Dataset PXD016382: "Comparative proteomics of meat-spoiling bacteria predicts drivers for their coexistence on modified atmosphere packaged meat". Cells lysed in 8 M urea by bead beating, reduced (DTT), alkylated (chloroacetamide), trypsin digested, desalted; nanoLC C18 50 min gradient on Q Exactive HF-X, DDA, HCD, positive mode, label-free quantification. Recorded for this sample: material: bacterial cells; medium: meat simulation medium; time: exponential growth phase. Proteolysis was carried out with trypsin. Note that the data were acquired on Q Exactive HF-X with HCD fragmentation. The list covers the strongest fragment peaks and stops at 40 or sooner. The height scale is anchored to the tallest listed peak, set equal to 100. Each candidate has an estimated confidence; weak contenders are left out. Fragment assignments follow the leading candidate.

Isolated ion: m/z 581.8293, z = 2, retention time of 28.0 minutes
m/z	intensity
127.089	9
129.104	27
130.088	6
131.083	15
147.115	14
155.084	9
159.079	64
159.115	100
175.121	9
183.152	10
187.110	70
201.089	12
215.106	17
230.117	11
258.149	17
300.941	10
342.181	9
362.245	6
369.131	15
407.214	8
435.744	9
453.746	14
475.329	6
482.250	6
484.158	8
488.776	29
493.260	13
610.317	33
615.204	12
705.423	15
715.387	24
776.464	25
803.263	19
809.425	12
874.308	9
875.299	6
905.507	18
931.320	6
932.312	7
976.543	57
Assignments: 147.115 is y1, 362.245 is y3, 475.329 is y4, 705.423 is y6, 776.464 is y7, 905.507 is y8, 976.543 is y9, 488.776 is y9 2+, 187.110 is b2, 258.149 is b3, 129.104 is y1-H2O, 130.088 is y1-NH3, 159.115 is a2, 201.089 is int(AE)
Sequence: SVAEATELSKK
Assignment confidence: 0.99
Alternative assignments: nothing close
Mods: none
Monoisotopic mass: 1161.6241 Da
Mass error: +17.1 ppm
Share of listed intensity explained: 52%
Protein: HU family DNA-binding protein (hbs, A0A1D2JWY2)
Residues: 10-20
Taxon: Brochothrix thermosphacta
Observed mass: 1161.644 Da
Peptide ends: one end was not made by the enzyme
Order taken from the database: S1-V2, T6-E7, S9-K10